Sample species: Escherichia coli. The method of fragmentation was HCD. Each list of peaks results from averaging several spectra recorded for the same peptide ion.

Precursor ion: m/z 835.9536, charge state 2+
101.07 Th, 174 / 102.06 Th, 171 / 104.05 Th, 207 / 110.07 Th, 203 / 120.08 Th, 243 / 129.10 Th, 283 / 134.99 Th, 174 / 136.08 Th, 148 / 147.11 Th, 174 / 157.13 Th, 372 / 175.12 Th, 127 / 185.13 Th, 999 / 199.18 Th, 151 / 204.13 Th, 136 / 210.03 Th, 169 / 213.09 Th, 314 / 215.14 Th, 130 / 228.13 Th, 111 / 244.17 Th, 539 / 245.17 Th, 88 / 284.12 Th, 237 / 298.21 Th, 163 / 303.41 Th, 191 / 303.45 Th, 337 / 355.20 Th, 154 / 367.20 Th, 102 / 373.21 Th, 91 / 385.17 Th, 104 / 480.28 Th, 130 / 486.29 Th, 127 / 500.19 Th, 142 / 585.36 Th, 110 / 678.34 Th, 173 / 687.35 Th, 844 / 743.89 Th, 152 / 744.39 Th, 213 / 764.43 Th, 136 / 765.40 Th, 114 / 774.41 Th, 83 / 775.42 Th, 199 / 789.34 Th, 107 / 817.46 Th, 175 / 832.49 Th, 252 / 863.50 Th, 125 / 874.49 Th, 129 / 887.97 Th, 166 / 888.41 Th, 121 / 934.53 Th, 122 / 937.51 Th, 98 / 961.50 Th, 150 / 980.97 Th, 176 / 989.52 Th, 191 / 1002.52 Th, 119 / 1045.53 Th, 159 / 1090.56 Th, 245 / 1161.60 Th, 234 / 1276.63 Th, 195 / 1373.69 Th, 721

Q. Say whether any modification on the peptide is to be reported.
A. Yes, it is modified: oxidation to kynurenine on W10.

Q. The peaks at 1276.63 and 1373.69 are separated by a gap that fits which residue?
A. They sit 97.06 apart, and that matches proline (P) (residue mass 97.05).

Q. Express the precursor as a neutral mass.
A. 1669.893 Da, where the mass equals 2 times (m/z − 1.00728).

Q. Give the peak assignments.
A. 147.11 = y1, 244.17 = y2, 373.21 = y3, 486.29 = y4, 585.36 = y5, 874.49 = y7, 989.52 = y8, 1161.60 = y10, 1276.63 = y11, 1373.69 = y12, 687.35 = y12++, 743.89 = y13++, 185.13 = b2, 298.21 = b3, 129.10 = y1-H2O, 355.20 = y3-H2O, 678.34 = y12-H2O++, 157.13 = a2, 213.09 = int PD, 284.12 = int PDA, 385.17 = int PDAT, 500.19 = int PDATD, 102.06 = immonium E, 245.17 = y2 iso1, 744.39 = y13++ iso1

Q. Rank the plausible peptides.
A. ALLPDATDVW(+3.99)VIEPK
Confidence: 0.99